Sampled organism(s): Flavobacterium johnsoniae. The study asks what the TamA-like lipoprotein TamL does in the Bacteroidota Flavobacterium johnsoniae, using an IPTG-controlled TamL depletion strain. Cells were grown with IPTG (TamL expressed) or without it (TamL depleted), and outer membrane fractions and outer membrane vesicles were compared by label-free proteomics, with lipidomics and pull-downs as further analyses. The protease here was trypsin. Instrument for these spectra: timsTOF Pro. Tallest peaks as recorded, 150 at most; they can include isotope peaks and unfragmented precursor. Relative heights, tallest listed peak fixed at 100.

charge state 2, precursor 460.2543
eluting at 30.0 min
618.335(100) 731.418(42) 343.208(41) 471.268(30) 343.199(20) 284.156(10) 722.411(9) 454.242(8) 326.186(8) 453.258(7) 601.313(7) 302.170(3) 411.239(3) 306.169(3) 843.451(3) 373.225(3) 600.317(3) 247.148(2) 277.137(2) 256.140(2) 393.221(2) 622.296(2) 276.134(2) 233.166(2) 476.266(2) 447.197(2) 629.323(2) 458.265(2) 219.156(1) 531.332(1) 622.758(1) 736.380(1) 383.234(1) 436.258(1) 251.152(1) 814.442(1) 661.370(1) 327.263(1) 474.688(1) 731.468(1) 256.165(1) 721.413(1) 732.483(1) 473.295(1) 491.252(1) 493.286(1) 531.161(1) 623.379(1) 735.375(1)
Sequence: STIFQPAR, confident
Modifications: none
Molecular formula: C41H66N12O12
Theoretical neutral mass: 918.4923 Da
Precursor mass error: +1.9 ppm
Explained intensity: 73%
Cleavages seen: 4 of 7
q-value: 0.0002
Order not fixed by the main ion series: S1-T2, P6-R8
Fragment annotation: FQ internal = 276.134 | b3-H2O = 284.156 | b3 = 302.170 | y3 = 343.208 | y4-H2O = 453.258 | y4-NH3 = 454.242 | y4 = 471.268 | y5-NH3 = 601.313 | y5 = 618.335 | y6 = 731.418